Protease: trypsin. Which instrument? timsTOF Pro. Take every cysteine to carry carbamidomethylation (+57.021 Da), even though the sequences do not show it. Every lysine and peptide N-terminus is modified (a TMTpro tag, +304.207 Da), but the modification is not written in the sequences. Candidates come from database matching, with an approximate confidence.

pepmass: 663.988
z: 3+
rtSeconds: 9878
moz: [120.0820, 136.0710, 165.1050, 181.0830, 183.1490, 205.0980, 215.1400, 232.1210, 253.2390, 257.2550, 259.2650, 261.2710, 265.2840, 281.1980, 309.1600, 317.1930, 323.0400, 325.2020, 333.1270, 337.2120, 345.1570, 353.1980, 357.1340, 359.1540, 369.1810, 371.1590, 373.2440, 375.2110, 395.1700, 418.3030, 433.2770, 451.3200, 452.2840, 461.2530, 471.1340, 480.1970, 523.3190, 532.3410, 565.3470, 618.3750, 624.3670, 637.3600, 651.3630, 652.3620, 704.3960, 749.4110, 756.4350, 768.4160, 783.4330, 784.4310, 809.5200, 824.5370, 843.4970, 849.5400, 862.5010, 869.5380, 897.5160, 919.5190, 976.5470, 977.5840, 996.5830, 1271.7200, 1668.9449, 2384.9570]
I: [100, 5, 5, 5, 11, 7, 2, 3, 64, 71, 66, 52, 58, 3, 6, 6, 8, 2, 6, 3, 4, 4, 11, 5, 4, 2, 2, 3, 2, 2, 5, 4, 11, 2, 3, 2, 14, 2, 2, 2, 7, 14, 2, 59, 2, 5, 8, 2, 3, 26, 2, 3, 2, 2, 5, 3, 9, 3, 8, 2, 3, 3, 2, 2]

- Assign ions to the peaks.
  Imm-F = 120.0820, y3+ = 333.1270, b1+ = 452.2840, y4+ = 480.1970, b2+ = 523.3190, a3+ = 624.3670, b3+ = 652.3620, b4+ = 749.4110, b5+ = 862.5010, b6+ = 919.5190, b7+ = 976.5470

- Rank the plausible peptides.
  FAEPIGGFQCVFPGC - 99%

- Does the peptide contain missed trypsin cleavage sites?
  No missed sites.

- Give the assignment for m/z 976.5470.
  The annotation at m/z 976.5470 is b7+, which stands for the first 7 residues (FAEPIGG), charge 1+.

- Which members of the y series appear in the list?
  y3 and y4.